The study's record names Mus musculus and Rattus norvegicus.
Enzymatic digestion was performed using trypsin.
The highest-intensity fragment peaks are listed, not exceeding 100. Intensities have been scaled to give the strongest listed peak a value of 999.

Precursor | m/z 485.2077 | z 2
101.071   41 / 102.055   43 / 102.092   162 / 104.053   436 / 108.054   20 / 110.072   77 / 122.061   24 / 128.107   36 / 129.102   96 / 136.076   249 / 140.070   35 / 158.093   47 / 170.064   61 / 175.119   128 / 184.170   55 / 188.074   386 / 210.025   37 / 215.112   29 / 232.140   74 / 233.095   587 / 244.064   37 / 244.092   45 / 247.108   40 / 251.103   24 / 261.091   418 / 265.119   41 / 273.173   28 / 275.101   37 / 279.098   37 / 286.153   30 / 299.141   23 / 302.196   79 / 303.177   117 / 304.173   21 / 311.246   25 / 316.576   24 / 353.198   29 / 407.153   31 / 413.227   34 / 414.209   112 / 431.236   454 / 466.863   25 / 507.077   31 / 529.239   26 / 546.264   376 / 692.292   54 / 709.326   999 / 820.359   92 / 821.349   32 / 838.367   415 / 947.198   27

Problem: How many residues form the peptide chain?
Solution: 8 residues long.

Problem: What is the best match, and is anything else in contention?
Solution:
* MEYDQAGR - 99%

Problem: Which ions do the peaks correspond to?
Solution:
175.119  y1
232.140  y2
303.177  y3
431.236  y4
546.264  y5
709.326  y6
838.367  y7
261.091  b2
158.093  y1-NH3
215.112  y2-NH3
286.153  y3-NH3
413.227  y4-H2O
414.209  y4-NH3
529.239  y5-NH3
265.119  y5-NH3++
820.359  y7-H2O
821.349  y7-NH3
233.095  a2
244.092  int DQ
251.103  int YD-CO
279.098  int YD
407.153  int YDQ
101.071  immonium Q
102.055  immonium E
104.053  immonium M
136.076  immonium Y

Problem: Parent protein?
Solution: Teneurin-4 (Tenm4, Q3UHK6, Mus musculus), residues 1907 to 1914 (other genes whose proteins hold it: 1).

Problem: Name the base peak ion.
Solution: Ion y6 is the peak at m/z 709.326: the last 6 residues (YDQAGR), charge 1+.